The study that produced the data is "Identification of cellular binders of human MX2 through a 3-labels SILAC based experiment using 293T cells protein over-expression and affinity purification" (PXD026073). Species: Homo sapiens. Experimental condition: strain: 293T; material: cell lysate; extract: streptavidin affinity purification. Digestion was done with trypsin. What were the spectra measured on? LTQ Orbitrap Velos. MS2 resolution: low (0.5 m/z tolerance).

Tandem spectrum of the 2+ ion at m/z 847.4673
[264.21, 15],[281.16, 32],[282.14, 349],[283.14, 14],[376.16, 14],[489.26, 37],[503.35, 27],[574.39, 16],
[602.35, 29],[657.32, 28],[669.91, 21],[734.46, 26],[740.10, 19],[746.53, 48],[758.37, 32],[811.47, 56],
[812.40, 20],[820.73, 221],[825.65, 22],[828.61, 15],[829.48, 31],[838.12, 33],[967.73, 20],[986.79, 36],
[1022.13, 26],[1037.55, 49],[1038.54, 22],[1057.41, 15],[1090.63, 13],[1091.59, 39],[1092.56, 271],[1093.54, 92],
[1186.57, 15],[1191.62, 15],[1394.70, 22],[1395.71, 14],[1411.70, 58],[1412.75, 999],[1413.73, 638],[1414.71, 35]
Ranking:
- IIEFVPTK[Label:13C(6)15N(2)]TPYDPR[Label:13C(6)15N(4)] (prob. 0.99)
Calculated mass: 1692.9206 Da
Protein's organism: Homo sapiens
Measured neutral mass: 1692.920 Da
Order not fixed by the main ion series: P6-K8, P10-D12, P13-R14
Annotated peaks:
mz,ion
1412.75,b12
1413.73,b12 isotope
282.14,y2
1092.56,y9
1093.54,y9 isotope
1037.55,b9
489.26,y8-H2O^2+
758.37,y6
602.35,b5
657.32,y5
503.35,b4
734.46,y12^2+
1038.54,b9 isotope
1394.70,b12-H2O
669.91,y11^2+